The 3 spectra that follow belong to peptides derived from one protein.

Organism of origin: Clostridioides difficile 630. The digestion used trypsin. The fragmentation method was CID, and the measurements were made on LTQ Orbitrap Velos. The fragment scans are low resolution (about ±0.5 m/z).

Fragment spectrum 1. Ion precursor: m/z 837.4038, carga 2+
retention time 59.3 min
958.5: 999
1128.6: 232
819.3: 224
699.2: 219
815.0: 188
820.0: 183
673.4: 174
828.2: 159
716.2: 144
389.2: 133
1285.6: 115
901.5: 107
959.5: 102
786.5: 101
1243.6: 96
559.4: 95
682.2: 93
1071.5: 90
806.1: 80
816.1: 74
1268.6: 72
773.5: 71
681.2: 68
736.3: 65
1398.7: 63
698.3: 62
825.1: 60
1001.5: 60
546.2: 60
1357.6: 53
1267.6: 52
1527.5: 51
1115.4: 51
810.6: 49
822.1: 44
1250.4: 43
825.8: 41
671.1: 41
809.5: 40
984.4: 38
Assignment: DSNNDGIGDINGIIEK
ID confidence: firm
Annotation: 389.2 = y3, 546.2 = b5, 559.4 = y5, 673.4 = y6, 698.3 = b7-H2O, 699.2 = b7-NH3, 716.2 = b7, 736.3 = y14²⁺, 786.5 = y7, 828.2 = parent-H2O²⁺, 901.5 = y8, 958.5 = y9, 959.5 = y9 iso1, 984.4 = b10-NH3, 1001.5 = b10, 1071.5 = y10, 1115.4 = b11, 1128.6 = y11, 1243.6 = y12, 1267.6 = b13-H2O, 1268.6 = b13-NH3, 1285.6 = b13, 1357.6 = y13, 1398.7 = b14

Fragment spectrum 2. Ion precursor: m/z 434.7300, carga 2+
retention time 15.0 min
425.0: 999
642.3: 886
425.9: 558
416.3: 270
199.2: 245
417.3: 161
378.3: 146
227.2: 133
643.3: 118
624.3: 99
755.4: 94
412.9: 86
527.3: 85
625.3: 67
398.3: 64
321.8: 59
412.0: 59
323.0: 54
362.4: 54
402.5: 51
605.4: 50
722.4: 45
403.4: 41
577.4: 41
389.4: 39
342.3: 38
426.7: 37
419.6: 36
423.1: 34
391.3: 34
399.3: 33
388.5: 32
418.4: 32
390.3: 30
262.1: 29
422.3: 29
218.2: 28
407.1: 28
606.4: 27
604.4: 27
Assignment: LLDENHK
ID confidence: firm
Annotation: 199.2 = a2, 227.2 = b2, 321.8 = y5²⁺, 342.3 = b3, 378.3 = y6²⁺, 398.3 = y3, 527.3 = y4, 624.3 = y5-H2O, 642.3 = y5, 643.3 = y5 iso1, 722.4 = b6, 755.4 = y6

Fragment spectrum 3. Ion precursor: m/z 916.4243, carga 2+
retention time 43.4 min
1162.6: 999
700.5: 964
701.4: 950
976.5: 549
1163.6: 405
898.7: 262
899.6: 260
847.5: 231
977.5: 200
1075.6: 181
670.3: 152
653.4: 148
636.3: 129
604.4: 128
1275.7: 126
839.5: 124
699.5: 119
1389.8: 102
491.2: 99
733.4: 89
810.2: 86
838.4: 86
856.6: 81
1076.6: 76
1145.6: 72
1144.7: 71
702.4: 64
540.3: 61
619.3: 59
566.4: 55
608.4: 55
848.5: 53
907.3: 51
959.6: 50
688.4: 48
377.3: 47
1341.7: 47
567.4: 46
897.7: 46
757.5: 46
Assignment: VNNDNISVENELNDSR
ID confidence: firm
Annotation: 377.3 = y3, 491.2 = y4, 540.3 = b5-NH3, 604.4 = y5, 653.4 = b6-NH3, 670.3 = b6, 733.4 = y6, 757.5 = b7, 810.2 = y14²⁺, 838.4 = b8-H2O, 839.5 = b8-NH3, 847.5 = y7, 848.5 = y7 iso1, 856.6 = b8, 959.6 = y8-NH3, 976.5 = y8, 977.5 = y8 iso1, 1075.6 = y9, 1076.6 = y9 iso1, 1144.7 = y10-H2O, 1145.6 = y10-NH3, 1162.6 = y10, 1163.6 = y10 iso1, 1275.7 = y11, 1341.7 = b12, 1389.8 = y12

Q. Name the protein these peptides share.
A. Trehalose-6-phosphate hydrolase (treA, Q184S7).

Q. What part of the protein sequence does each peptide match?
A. DSNNDGIGDINGIIEK (20-35), VNNDNISVENELNDSR (440-455), LLDENHK (481-487).

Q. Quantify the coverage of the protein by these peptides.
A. That is 39 of 555 residues, so 7%.